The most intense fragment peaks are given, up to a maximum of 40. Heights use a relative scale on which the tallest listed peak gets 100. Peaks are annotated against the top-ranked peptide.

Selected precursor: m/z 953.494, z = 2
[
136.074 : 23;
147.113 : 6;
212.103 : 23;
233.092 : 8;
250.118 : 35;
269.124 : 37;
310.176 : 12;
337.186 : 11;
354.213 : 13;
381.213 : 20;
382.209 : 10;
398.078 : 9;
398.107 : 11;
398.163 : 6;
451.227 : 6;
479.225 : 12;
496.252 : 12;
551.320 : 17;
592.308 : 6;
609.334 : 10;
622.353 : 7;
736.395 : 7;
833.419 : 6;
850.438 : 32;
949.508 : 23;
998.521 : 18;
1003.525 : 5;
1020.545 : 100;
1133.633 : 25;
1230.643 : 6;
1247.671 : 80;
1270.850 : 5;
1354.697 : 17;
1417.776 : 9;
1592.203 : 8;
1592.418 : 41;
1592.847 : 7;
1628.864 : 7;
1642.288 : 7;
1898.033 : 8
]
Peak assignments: 1020.545: y10; 1247.671: y12; 269.124: internal-PNG; 250.118: a2; 850.438: y8; 1133.633: y11; 949.508: y9; 212.103: internal-PN; 136.074: immonium Y; 381.213: y3; 551.320: y5; 496.252: internal-PNGIN; 310.176: y2; 609.334: internal-PNGINI; 382.209: internal-PNGI; 1417.776: y14; 736.395: y7; 622.353: y6; 1628.864: y16; 147.113: y1; 1230.643: y12-NH3; 833.419: y8-NH3; 1003.525: y10-NH3
Rank 1: NYPNGINIAVNNAGIAYK
Estimated probability: 99%
PTMs: none
Formula: C85H132N24O26
Calculated monoisotopic mass: 1904.9745 Da
Backbone bonds with an ion: 13 of 17
Order not shown by the fragments: N1-Y2, P3-N4, G5-I6, G14-I15

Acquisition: The sample was sourced from Schistosoma mansoni. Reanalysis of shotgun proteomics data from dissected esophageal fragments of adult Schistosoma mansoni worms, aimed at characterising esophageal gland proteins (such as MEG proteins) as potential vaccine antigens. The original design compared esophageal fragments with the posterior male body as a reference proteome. Sample conditions: material: esophageal fragment of adult worm; time: adult, 45 days after mouse infection. Cleavage enzyme: trypsin. Acquired on Q Exactive HF.